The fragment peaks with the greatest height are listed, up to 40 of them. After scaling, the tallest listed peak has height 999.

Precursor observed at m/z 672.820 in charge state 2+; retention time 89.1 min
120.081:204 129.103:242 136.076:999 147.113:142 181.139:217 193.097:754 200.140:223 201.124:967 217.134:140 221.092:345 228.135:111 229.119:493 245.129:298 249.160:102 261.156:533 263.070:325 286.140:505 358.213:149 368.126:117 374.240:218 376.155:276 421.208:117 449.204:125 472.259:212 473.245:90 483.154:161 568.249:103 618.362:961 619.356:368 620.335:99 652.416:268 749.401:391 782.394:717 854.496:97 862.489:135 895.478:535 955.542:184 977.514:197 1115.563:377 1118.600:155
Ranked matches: {"GYM[+15.9949]DLMPFINK": 0.99}
Bonds covered: 8 of 10
Protein match: Thioredoxin-like protein 1 (TXNL1, O43396)
Protein positions: 122-132
Observed mass: 1343.625 Da
Stretches of unproven order: G1-Y2, P7-F8
Peak annotations: 120.081 (F immonium), 129.103 (y1-H2O), 136.076 (Y immonium), 147.113 (y1), 193.097 (a2), 200.140 (internal IN-CO), 201.124 (internal DL-CO), 217.134 (internal PF-CO), 221.092 (b2), 228.135 (internal IN), 229.119 (internal DL), 245.129 (internal PF), 261.156 (y2), 263.070 (internal M[+15.9949]D), 358.213 (internal PFI), 368.126 (b3), 374.240 (y3), 376.155 (internal M[+15.9949]DL), 472.259 (internal PFIN), 483.154 (b4), 618.362 (y5), 749.401 (y6), 862.489 (y7), 977.514 (y8)

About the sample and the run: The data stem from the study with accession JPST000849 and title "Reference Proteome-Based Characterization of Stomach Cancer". Taxon: Homo sapiens. Experimental condition: strain: SNU-1; material: cells; health: stomach cancer; fraction: fraction 7. The protease here was trypsin. The spectra come from Q Exactive, and fragmentation was by HCD.